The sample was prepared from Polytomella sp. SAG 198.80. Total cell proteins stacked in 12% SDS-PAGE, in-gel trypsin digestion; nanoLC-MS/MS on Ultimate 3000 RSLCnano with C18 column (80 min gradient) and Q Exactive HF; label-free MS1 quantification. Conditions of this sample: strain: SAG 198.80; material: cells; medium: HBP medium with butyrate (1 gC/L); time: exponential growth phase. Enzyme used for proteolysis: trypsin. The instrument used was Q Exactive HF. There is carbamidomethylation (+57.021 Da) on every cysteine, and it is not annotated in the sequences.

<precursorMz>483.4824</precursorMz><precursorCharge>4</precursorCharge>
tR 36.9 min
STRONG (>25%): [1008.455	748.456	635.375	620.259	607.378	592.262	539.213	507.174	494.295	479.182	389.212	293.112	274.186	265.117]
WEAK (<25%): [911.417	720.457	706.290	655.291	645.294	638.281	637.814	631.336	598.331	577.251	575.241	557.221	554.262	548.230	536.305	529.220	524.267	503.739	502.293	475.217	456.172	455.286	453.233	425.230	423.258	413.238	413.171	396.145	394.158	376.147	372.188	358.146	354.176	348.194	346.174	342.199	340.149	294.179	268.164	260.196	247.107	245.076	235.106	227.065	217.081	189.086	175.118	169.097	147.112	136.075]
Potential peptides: {"YEYTVPAVPGAQEIDVR with an aluminium ion in place of three protons (+23.958 Da); the site is not settled": "90%"}
Protein match: Enoyl reductase (ER) domain-containing protein (PPAR00522_LOCUS15430, A0A7S0VAU5)
Location: 98-114
Peak labels: 136.075 [Y immonium]; 175.118 [y1]; 265.117 [a2]; 268.164 [internal-VPA]; 274.186 [y2]; 293.112 [b2]; 354.176 [internal-PGAQ]; 372.188 [y3-NH3]; 376.147 [internal-EYT-H2O]; 389.212 [y3]; 394.158 [internal-EYT]; 456.172 [b3]; 502.293 [y4]; 507.174 [internal-PGAQE(+23.96)]; 539.213 [b4-H2O]; 554.262 [y10++]; 557.221 [b4]; 620.259 [internal-PGAQE(+23.96)I]; 638.281 [b5-H2O]; 655.291 [y5]; 911.417 [y8]; 1008.455 [y9]